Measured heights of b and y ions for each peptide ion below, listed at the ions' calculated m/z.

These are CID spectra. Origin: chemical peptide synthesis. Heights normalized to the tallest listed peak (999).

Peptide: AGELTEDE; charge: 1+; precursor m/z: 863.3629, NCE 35
258.108   20 [b3]
263.087   60 [y2]
371.193   110 [b4]
392.130   20 [y3]
472.240   250 [b5]
493.178   290 [y4]
601.283   529 [b6]
606.262   210 [y5]
716.310   999 [b7]
735.304   90 [y6]
792.326   20 [y7]

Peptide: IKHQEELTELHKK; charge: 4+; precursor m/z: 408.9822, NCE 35
147.113   50 [y1]
190.126   20 [b3 2+]
206.637   60 [y3 2+]
242.186   80 [b2]
254.156   280 [b4 2+]
263.179   549 [y4 2+]
275.208   60 [y2]
318.677   90 [b5 2+]
327.700   30 [y5 2+]
370.193   30 [b9 3+]
376.208   30 [y9 3+]
378.224   120 [y6 2+]
379.245   120 [b3]
383.198   130 [b6 2+]
412.267   90 [y3]
418.894   80 [y10 3+]
434.766   180 [y7 2+]
439.740   90 [b7 2+]
453.574   80 [b11 3+]
464.581   609 [y11 3+]
490.264   509 [b8 2+]
496.272   579 [b12 3+]
499.287   180 [y8 2+]
507.304   999 [b4]
525.351   90 [y4]
554.785   470 [b9 2+]
563.809   80 [y9 2+]
611.327   80 [b10 2+]
627.838   40 [y10 2+]
636.346   40 [b5]
654.393   50 [y5]
679.857   40 [b11 2+]
696.367   260 [y11 2+]
755.441   40 [y6]
765.389   30 [b6]
868.525   10 [y7]
878.473   20 [b7]

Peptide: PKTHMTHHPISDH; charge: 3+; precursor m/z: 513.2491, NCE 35
156.077   130 [y1]
226.155   170 [b2]
271.104   30 [y2]
284.640   140 [y5 2+]
298.155   10 [b5 2+]
327.203   40 [b3]
348.679   30 [b6 2+]
353.169   270 [y6 2+]
358.136   130 [y3]
417.208   90 [b7 2+]
421.699   100 [y7 2+]
464.262   120 [b4]
471.220   130 [y4]
472.223   470 [y8 2+]
485.737   839 [b8 2+]
537.743   60 [y9 2+]
568.273   999 [y5]
590.806   60 [b10 2+]
595.302   50 [b5]
606.272   260 [y10 2+]
634.322   30 [b11 2+]
656.796   999 [y11 2+]
691.835   549 [b12 2+]
696.350   20 [b6]
705.331   50 [y6]
720.844   110 [y12 2+]
833.409   170 [b7]
842.390   20 [y7]
943.438   30 [y8]
970.468   70 [b8]
1074.479   30 [y9]